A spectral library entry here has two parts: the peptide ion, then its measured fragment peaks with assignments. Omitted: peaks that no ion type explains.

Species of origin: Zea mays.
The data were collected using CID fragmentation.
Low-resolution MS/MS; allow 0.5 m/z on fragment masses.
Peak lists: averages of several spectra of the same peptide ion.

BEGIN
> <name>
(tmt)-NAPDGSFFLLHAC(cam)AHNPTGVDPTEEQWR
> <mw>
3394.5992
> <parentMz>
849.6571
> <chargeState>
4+
peak_mz|Relative intensity|Ion
618.4|10|y4
661.7|70|b16³⁺
707.9|9|y12²⁺
746.7|22|b19³⁺
750.5|14|b12²⁺
771.3|12|b6
779.8|49|b20³⁺
818.1|100|b21³⁺
866.3|14|b14²⁺
918.4|14|b7
934.5|17|b15²⁺
945.5|94|y7
946.5|45|y7 13C
991.8|62|b16²⁺
1060.5|33|y8
1061.5|17|y8 13C
1216.6|19|y10
1291.7|14|b10
1292.7|14|b10 13C
1414.6|21|y12
1415.7|15|y12 13C
END
How sure: near certain

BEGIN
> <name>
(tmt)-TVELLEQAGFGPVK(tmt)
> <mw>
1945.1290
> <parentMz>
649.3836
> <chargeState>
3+
peak_mz|Relative intensity|Ion
286.8|5|y3²⁺
376.4|32|y1
452.8|8|y7²⁺
457.8|12|b6²⁺
507.9|6|y8-H2O²⁺
548.4|21|b8-H2O²⁺
557.2|68|b8²⁺
559.6|6|b3
572.4|77|y3
576.9|8|b9-H2O²⁺
585.6|51|b9²⁺
659.1|40|b10²⁺
678.8|17|b11-H2O²⁺
687.8|100|b11²⁺
776.9|11|b13-H2O²⁺ or y5
785.9|26|b13²⁺
833.5|14|y6
914.4|13|b6
1170.6|15|b9
1317.8|8|b10
END
How sure: near certain

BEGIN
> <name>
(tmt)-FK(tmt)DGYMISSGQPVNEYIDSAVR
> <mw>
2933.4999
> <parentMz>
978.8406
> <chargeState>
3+
peak_mz|Relative intensity|Ion
425.4|45|b3²⁺
432.4|22|y4
535.4|9|b5²⁺
600.9|27|b6²⁺
657.4|37|b7²⁺
701.0|23|b8²⁺
744.6|12|b9²⁺
773.0|12|b10²⁺
823.3|38|y7
828.1|10|b11-H2O²⁺
837.0|86|b11²⁺
849.6|18|b3
935.4|18|b13²⁺ or y8-NH3
1056.5|10|b15²⁺
1066.6|21|y9
1067.6|9|y9 13C
1194.7|12|b17²⁺
1252.6|33|b18²⁺
1262.6|100|y11
1263.7|52|y11 13C
1313.6|15|b7
1314.7|8|b7 13C
1390.6|12|y12
1447.7|14|y13
END
How sure: near certain